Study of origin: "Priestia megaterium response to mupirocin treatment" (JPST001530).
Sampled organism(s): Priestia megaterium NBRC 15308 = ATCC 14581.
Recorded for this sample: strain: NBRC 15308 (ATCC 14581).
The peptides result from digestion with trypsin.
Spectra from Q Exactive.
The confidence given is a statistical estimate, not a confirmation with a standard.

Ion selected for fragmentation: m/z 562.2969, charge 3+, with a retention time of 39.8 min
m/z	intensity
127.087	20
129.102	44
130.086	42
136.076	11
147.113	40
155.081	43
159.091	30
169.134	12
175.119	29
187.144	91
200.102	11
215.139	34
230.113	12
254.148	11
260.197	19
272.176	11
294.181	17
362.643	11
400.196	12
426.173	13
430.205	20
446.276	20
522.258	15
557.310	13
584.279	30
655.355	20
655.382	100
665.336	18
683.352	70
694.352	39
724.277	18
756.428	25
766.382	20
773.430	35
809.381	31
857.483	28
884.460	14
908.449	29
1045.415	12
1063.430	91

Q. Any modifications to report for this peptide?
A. No modification to report.

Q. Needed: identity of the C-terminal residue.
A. Lysine [K].

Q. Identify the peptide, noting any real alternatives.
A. TGDRPGVTQAQQWIK
Confidence: almost certain

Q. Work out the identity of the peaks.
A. y1 (147.113), y2 (260.197), y3 (446.276), y6 (773.430), b4 (430.205), b6 (584.279), b7 (683.352), y1-H2O (129.102), y1-NH3 (130.086), y4-NH3 (557.310), y7-NH3 (884.460), b7-H2O (665.336), b8-H2O (766.382), a7 (655.355), internal-PGV (254.148), immonium W (159.091)

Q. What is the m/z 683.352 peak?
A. The peak at m/z 683.352 is assigned to b7, which represents the first 7 residues (TGDRPGV), charge 1+.

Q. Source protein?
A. Ribosome biogenesis GTPase A (ylqF, A0A0B6AJE8), residues 149 to 163.

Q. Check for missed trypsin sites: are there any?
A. None present.

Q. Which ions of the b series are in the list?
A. b4, b6 and b7.